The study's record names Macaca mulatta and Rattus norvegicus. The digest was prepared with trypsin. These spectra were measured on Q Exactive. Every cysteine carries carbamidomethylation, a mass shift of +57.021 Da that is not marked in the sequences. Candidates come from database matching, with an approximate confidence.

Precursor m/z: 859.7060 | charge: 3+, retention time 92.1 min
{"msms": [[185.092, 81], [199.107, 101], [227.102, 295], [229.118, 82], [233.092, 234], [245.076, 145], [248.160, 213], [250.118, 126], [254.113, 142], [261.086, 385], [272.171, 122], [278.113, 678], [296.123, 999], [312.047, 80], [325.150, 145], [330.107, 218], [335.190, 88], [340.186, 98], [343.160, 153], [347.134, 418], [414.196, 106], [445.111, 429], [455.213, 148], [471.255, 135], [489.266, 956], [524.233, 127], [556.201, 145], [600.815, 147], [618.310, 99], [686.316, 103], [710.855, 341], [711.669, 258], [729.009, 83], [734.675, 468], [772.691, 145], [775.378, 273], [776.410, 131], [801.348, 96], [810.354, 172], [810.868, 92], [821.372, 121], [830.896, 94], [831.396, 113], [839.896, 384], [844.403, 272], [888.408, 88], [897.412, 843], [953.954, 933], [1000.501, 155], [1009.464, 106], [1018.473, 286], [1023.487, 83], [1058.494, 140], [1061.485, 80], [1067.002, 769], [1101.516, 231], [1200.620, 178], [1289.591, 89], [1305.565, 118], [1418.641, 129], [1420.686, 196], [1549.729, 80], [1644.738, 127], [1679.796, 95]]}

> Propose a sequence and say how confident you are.
YNS(ph)PELDEEGYSIRPEEPGSTK
Reliability: confident
Other candidates: none close

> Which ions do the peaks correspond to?
199.107  int(PE-CO)
227.102  int(PE)
229.118  int(LD)
245.076  int(DE)
248.160  y2+
250.118  a2+
261.086  b2-NH3+
278.113  b2+
335.190  y3+
340.186  int(PEL)
343.160  int(PGST)
347.134  b3-H3PO4+
414.196  y8-NH3++
445.111  b3+
455.213  int(PELD)
471.255  y5-H2O+
489.266  y5+
600.815  y11++
618.310  y6+
686.316  b6-H3PO4+
710.855  y13++
711.669  y19+++
775.378  y14++
801.348  b7-H3PO4+
830.896  y15-H2O++
831.396  y15-H2O++ isotope
839.896  y15++
844.403  y8+
888.408  y16-H2O++
897.412  y16++
953.954  y17++
1000.501  y9+
1009.464  y18-H2O++
1018.473  y18++
1058.494  y19-NH3++
1067.002  y19++
1101.516  y20-H3PO4++
1200.620  y11+
1549.729  y14+